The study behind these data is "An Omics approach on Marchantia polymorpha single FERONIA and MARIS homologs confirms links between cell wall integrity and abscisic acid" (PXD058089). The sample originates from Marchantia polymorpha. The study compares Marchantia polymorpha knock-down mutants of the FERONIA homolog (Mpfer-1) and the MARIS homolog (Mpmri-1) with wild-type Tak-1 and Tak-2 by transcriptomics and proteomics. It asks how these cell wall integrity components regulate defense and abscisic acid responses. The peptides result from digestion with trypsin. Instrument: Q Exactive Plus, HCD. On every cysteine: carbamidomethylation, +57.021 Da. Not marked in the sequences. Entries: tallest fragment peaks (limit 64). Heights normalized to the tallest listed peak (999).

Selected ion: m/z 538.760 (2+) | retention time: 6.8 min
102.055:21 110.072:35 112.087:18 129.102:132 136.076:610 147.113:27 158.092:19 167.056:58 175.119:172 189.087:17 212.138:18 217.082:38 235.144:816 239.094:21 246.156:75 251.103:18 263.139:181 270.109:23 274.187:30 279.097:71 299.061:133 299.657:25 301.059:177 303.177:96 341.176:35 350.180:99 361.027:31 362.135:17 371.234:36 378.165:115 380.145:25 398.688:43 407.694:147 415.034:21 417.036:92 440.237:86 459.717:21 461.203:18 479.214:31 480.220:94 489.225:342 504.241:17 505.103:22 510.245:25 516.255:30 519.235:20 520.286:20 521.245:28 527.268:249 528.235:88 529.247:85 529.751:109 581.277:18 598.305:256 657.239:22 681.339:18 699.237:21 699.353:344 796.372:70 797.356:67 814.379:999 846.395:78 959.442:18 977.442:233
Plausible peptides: {"VYDTASHQR": "almost certain, 99%"}
Molecular formula: C45H69N15O16
Calculated mass: 1075.5047 Da
Matched intensity: 80%
Bond coverage: 8 of 8
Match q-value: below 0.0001
Order not fixed by the main ion series: none
Interpreted peaks:
102.055 21 unknown
110.072 35 immonium H
112.087 18 immonium R-NH3
129.102 132 unknown
136.076 610 immonium Y
147.113 27 unknown
158.092 19 y1-NH3+
167.056 58 unknown
175.119 172 y1+
189.087 17 internal DT-CO
212.138 18 unknown
217.082 38 internal DT
235.144 816 a2+
239.094 21 unknown
246.156 75 unknown
251.103 18 internal YD-CO
263.139 181 b2+
270.109 23 unknown
274.187 30 unknown
279.097 71 internal YD
299.061 133 unknown
299.657 25 y5++
301.059 177 unknown
303.177 96 y2+
341.176 35 y6-H2O++
350.180 99 y6++
361.027 31 unknown
362.135 17 internal YDT-H2O
371.234 36 unknown
378.165 115 b3+
380.145 25 internal YDT
398.688 43 y7-H2O++
407.694 147 y7++
415.034 21 unknown
417.036 92 unknown
440.237 86 y3+
459.717 21 unknown
461.203 18 b4-H2O+
479.214 31 b4+
480.220 94 y8-H2O++
489.225 342 y8++
504.241 17 unknown
505.103 22 unknown
510.245 25 y4-NH3+
516.255 30 unknown
519.235 20 unknown
520.286 20 unknown
521.245 28 unknown
527.268 249 y4+
528.235 88 unknown
529.247 85 unknown
529.751 109 precursor-H2O++
581.277 18 y5-NH3+
598.305 256 y5+
657.239 22 unknown
681.339 18 y6-H2O+
699.237 21 unknown
699.353 344 y6+
796.372 70 y7-H2O+
797.356 67 y7-NH3+
814.379 999 y7+
846.395 78 unknown
959.442 18 unknown
977.442 233 y8+